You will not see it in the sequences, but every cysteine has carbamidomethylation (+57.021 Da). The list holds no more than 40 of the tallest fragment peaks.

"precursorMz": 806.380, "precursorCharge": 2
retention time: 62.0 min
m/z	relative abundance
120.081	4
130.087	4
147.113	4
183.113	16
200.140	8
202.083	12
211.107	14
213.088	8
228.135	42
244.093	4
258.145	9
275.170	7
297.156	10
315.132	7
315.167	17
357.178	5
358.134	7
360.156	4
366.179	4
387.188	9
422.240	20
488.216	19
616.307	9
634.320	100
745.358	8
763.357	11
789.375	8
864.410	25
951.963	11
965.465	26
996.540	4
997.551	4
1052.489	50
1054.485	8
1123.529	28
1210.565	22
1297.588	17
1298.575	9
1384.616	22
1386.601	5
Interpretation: LNSSSASTTEPDFQK
Assignment confidence: 0.99
Modified residues: none
Calculated monoisotopic mass: 1610.7424 Da
Backbone bonds with an ion: 12 of 14
Precursor neutral mass: 1610.745 Da
Stretches of unproven order: L1-N2, P11-D12
What each peak is:
- 634.32: y5
- 1052.49: y9
- 228.14: b2
- 1123.53: y10
- 965.47: y8
- 864.41: y7
- 1384.62: y13
- 1210.57: y11
- 422.24: y3
- 488.22: int(PDFQ)
- 1297.59: y12
- 315.17: b3
- 211.11: b2-NH3
- 202.08: int(NS)
- 763.36: y6
- 297.16: b3-H2O
- 616.31: y5-H2O
- 258.15: y2-NH3
- 200.14: a2
- 213.09: int(PD)
- 745.36: y6-H2O
- 275.17: y2
- 147.11: y1
- 120.08: immonium F
- 360.16: int(PDF)
- 130.09: y1-NH3

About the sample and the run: The sample comes from Homo sapiens. The study asks how similar mesenchymal stem cells derived from human embryonic stem cells are to bone marrow-derived mesenchymal stem cells, using the parental embryonic stem cells as reference, by RNA-seq and SILAC proteomics. For proteomics, the three cell types were SILAC-labelled (light, medium, heavy) and mixed 1:1:1. Each mix was split into cytosolic, nuclear and chromatin-bound fractions in three replicates, and each was analysed in 12 peptide fractions. The sample: material: cultured cells; method: SILAC triplex (light, medium, heavy), Q Exactive HCD DDA; mixed cell types: embryonic stem cells, embryonic stem cell-derived MSC, bone marrow-derived MSC; extract: nuclear protein fraction; fraction: 2. Fragmented using HCD.